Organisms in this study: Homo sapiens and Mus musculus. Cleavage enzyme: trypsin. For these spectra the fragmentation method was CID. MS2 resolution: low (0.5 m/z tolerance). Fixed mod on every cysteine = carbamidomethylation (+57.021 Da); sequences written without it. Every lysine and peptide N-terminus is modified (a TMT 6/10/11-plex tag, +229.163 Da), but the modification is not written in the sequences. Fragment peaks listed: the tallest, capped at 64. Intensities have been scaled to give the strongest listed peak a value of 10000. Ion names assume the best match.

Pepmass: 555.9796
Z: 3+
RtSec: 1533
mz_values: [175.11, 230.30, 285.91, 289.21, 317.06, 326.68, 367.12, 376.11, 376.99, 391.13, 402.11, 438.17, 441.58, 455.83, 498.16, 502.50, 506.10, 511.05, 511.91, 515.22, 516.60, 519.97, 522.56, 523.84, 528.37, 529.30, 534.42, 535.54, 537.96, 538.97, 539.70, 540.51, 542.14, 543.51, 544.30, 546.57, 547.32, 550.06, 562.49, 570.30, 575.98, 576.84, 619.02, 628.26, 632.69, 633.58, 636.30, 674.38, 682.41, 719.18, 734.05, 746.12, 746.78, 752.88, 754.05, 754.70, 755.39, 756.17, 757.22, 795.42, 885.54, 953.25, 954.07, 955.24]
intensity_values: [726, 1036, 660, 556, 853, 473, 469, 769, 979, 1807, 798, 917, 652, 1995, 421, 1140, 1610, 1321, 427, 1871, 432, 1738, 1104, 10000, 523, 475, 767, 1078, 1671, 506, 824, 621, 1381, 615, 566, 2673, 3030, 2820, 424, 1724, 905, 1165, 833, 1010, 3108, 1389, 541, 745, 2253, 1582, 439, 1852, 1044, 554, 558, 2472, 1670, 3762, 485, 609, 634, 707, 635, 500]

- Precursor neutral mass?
  1664.917 Da [(m/z − 1.00728) × 3].

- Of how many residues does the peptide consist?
  Residues: 11.

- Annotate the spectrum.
  175.11  y1
402.11  y3
515.22  y4
628.26  y5
756.17  y6
885.54  y7
367.12  b1
326.68  b3^2+
391.13  b4^2+
455.83  b5^2+
519.97  b6^2+
632.69  b8^2+
682.41  b9^2+
746.78  b10^2+
550.06  prec-18^3+
757.22  y6 iso1

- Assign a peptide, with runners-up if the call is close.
  HREEEQLLVQR, very strong, 99%